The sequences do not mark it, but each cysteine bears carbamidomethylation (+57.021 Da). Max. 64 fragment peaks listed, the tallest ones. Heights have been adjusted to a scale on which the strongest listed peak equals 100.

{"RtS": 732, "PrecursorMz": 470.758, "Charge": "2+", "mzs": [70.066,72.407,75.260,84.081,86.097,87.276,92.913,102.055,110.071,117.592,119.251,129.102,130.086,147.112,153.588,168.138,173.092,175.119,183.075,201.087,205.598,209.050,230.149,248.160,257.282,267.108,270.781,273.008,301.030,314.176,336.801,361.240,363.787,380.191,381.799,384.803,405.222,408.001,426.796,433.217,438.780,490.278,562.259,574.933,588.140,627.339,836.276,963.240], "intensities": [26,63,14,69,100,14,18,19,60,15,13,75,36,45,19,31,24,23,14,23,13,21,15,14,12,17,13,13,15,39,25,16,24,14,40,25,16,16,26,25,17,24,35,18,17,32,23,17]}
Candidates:
  EALHELTK | 0.99
Mods: none; Explained intensity: 54%; Protein match: Multidrug resistance ABC transporter ATP-binding and permease (NITMOv2_2407, A0A0K2GDZ0); Residues: 513-520; Precursor neutral mass: 939.501 Da; Residues the ladder does not order: E1-A2
Explained peaks:
imm(K-NH3): 84.08
imm(L/I): 86.10
a1: 102.06
imm(H): 110.07
y1-H2O: 129.10
y1-NH3: 130.09
y1: 147.11
a2: 173.09
b2-H2O: 183.08
b2: 201.09
y2-H2O: 230.15
y2: 248.16
int HE: 267.11
b3: 314.18
y3: 361.24
int LHE: 380.19
b4-H2O: 433.22
y4: 490.28
b5-H2O: 562.26
y5: 627.34

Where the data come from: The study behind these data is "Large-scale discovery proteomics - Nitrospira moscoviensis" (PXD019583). The analysed material came from Nitrospira moscoviensis. Recorded for this sample: run type: fraction series; strain: M-1; genome: NZ_CP011801.1; material: cells; medium: NOB mineral salts medium with nitrite; setting: membrane bioreactor, steady state; extract: soluble protein fraction, high pH reversed-phase fractionated; fraction: high pH fraction 8. The protease used was trypsin. The spectra were recorded on Q Exactive.